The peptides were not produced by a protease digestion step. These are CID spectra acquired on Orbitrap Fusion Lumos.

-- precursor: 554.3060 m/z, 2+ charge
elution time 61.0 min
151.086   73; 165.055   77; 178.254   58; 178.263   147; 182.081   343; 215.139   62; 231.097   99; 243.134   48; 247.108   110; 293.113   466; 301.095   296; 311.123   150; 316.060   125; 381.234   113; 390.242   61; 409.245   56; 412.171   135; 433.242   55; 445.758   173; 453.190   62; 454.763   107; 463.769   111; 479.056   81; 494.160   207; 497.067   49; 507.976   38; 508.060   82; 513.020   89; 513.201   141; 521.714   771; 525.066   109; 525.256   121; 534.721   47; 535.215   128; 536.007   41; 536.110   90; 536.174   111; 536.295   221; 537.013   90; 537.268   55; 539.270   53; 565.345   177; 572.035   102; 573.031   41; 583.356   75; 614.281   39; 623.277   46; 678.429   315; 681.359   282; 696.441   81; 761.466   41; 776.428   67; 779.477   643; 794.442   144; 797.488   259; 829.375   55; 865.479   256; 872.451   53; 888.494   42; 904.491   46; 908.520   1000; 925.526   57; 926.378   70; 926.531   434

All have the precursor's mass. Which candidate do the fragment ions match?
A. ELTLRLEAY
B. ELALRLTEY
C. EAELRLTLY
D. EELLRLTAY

Final answer: B, ELALRLTEY. Matching the b and y ions to the spectrum gives 6 for A, 14 for B, 3 for C and 3 for D.

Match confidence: 0.99
Ion assignments:
- y1, 182.081
- y2, 311.123
- y3, 412.171
- y4, 525.256
- y5, 681.359
- y6, 794.442
- y7, 865.479
- y7 2+, 433.242
- b2, 243.134
- b5, 583.356
- b6, 696.441
- b7, 797.488
- b8, 926.531
- b8 2+, 463.769
- y2-H2O, 293.113
- y6-H2O, 776.428
- b4-H2O, 409.245
- b5-H2O, 565.345
- b6-H2O, 678.429
- b7-H2O, 779.477
- b7-H2O 2+, 390.242
- b8-H2O, 908.520
- b8-H2O 2+, 454.763
- a2, 215.139
- int TE, 231.097